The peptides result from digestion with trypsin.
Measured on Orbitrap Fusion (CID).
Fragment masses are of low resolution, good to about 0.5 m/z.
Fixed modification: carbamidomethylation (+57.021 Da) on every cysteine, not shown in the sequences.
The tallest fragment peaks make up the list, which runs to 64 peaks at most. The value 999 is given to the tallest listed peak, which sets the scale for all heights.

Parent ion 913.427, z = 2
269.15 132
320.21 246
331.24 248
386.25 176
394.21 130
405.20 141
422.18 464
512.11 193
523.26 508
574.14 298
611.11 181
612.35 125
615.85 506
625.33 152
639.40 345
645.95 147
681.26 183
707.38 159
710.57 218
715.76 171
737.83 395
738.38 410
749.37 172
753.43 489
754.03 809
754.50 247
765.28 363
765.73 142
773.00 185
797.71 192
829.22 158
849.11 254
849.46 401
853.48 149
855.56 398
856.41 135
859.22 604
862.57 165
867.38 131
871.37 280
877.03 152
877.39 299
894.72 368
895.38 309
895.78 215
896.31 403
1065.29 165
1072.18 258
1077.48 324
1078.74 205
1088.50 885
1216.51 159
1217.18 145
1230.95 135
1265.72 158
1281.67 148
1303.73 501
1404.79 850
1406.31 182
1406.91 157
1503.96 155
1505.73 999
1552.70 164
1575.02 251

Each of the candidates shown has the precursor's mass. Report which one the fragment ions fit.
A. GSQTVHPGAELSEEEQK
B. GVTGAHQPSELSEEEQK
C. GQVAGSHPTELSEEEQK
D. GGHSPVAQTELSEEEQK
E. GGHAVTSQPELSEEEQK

E, peptide GGHAVTSQPELSEEEQK. For the b and y ions, the match counts are 5 for A, 7 for B, 4 for C, 7 for D and 13 for E.

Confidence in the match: confident, 99%
Explained peaks:
mz,ion
749.37,y6
1088.50,y9 +PEL
1216.51,y10 +Q
1303.73,y11 +S
1404.79,y12 +T
422.18,b5
523.26,b6 +T
738.38,b8 +SQ
1077.48,b11 +PEL
386.25,y3-18
405.20,b5-17
394.21,a5